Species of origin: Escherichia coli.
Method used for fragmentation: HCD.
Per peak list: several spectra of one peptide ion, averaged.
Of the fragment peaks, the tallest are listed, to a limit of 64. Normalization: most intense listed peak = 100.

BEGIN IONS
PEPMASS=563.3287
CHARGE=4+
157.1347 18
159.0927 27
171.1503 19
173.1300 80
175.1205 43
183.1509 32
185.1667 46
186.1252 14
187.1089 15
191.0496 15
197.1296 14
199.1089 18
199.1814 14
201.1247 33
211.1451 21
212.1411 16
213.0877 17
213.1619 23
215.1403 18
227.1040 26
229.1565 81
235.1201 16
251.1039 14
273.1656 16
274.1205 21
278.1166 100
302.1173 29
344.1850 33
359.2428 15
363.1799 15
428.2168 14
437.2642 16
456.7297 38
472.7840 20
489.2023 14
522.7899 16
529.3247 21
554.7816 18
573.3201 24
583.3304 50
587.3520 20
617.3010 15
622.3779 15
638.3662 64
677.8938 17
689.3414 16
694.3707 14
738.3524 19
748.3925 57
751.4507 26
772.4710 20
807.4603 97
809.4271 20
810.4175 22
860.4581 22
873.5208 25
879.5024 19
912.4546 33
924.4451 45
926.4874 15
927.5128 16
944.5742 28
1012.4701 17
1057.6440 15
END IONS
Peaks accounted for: 175.1205 is y1; 359.2428 is y3; 587.3520 is y5; 772.4710 is y7; 873.5208 is y8; 437.2642 is y8++; 472.7840 is y9++; 1057.6440 is y10; 529.3247 is y10++; 622.3779 is y12++; 213.1619 is b2; 638.3662 is b6; 751.4507 is b7; 879.5024 is b8; 677.8938 is y13-NH3++; 185.1667 is a2
Peptide: IVRPGDLQQSVLATGKLDALR (99%)
Theoretical neutral mass: 2249.2856 Da | Matched intensity: 23% | Protein match: Macrolide export protein MacA (macA, P75830) | Location: 40-60 | Residues whose order the peaks leave open: I1-V2, R3-D6, S10-V11, G15-K16, L17-D18, A19-L20